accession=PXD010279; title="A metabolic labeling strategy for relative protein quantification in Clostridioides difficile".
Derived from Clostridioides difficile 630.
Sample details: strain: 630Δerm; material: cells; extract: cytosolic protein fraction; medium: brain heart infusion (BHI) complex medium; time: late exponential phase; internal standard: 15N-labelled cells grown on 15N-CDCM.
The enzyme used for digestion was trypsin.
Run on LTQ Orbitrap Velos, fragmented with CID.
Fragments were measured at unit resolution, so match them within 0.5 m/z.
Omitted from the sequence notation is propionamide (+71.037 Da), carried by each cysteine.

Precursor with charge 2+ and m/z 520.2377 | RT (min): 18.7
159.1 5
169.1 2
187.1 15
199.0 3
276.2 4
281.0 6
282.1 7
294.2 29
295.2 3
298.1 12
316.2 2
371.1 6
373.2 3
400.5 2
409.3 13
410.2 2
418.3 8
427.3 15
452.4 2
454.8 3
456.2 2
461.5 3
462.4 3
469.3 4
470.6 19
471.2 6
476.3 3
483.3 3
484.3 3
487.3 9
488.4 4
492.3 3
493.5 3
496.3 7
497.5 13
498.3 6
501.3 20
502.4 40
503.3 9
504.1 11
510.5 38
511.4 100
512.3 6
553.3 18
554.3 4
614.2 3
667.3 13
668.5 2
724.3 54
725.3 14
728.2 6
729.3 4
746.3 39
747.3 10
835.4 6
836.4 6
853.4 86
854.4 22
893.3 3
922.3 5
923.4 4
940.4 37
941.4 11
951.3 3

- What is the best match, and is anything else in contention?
  - VSEGNGSDFK: secure, 99%

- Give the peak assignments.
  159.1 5 a2
169.1 2 b2-18
187.1 15 b2
199.0 3 unassigned
276.2 4 y2-18
281.0 6 unassigned
282.1 7 unassigned
294.2 29 y2
295.2 3 unassigned
298.1 12 b3-18
316.2 2 b3
371.1 6 unassigned
373.2 3 b4
400.5 2 unassigned
409.3 13 y3
410.2 2 y3 iso1
418.3 8 y8-18^2
427.3 15 y8^2
452.4 2 unassigned
454.8 3 unassigned
456.2 2 unassigned
461.5 3 unassigned
462.4 3 unassigned
469.3 4 unassigned
470.6 19 y9^2
471.2 6 unassigned
476.3 3 unassigned
483.3 3 unassigned
484.3 3 unassigned
487.3 9 b5
488.4 4 unassigned
492.3 3 unassigned
493.5 3 unassigned
496.3 7 y4
497.5 13 unassigned
498.3 6 unassigned
501.3 20 unassigned
502.4 40 unassigned
503.3 9 unassigned
504.1 11 unassigned
510.5 38 unassigned
511.4 100 parent-18^2
512.3 6 unassigned
553.3 18 y5
554.3 4 y5 iso1
614.2 3 b7-17
667.3 13 y6
668.5 2 y6 iso1
724.3 54 y7
725.3 14 y7 iso1
728.2 6 b8-18
729.3 4 unassigned
746.3 39 b8
747.3 10 b8 iso1
835.4 6 y8-18
836.4 6 unassigned
853.4 86 y8
854.4 22 y8 iso1
893.3 3 b9
922.3 5 y9-18
923.4 4 unassigned
940.4 37 y9
941.4 11 y9 iso1
951.3 3 unassigned

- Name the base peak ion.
  m/z 511.4 is identified as parent-18^2, representing the whole peptide after loss of water.

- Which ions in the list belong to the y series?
  y2, y3, y4, y5, y6, y7, y8 and y9.

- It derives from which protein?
  PTS system, glucose-like IIBC component (CD630_30300, Q184L8), residues 427 to 436.